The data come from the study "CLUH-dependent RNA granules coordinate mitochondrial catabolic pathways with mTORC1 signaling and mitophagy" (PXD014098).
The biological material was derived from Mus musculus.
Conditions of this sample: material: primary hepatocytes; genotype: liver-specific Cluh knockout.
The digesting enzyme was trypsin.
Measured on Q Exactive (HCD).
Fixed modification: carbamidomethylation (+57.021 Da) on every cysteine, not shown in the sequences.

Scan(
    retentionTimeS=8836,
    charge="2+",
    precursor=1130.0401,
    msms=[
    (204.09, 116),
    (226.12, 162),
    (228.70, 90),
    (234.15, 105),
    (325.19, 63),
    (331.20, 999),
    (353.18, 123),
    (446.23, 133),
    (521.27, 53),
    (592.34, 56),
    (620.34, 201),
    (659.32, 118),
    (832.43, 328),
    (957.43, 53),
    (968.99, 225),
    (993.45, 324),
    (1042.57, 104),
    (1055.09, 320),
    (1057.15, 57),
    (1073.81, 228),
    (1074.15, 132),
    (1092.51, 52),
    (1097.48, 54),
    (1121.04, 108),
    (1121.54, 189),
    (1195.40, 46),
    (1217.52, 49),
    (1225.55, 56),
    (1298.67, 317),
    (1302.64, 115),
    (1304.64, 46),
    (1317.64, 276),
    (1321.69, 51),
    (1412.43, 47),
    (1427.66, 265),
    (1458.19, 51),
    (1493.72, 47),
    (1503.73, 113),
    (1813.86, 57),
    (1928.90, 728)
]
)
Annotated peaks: 234.15 is y2 +SK; 331.20 is y3 +P; 446.23 is y4 +D; 957.43 is y8; 1217.52 is y10 +ME; 1427.66 is y12 +PI; 832.43 is b7; 1042.57 is b9 +PI; 1302.64 is b11 +ME; 1503.73 is b13 +SN; 1813.86 is b15 +YF; 1928.90 is b16 +D; 1121.04 is parent-H2O²⁺; 1121.54 is parent-NH3²⁺
Hits:
1. YREVNGLPIMESNYFDPSK (90%)
Modified residues: none
Formula: C101H151N25O32S
Precursor mass error: -0.9 ppm
Matched intensity: 50%
Protein match: NADH dehydrogenase [ubiquinone] 1 beta subcomplex subunit 11, mitochondrial (Ndufb11, O09111)
Residues: 126-144
Species: Mus musculus
Order taken from the database: Y1-L7, P8-I9, M10-E11, S12-N13, Y14-F15, S18-K19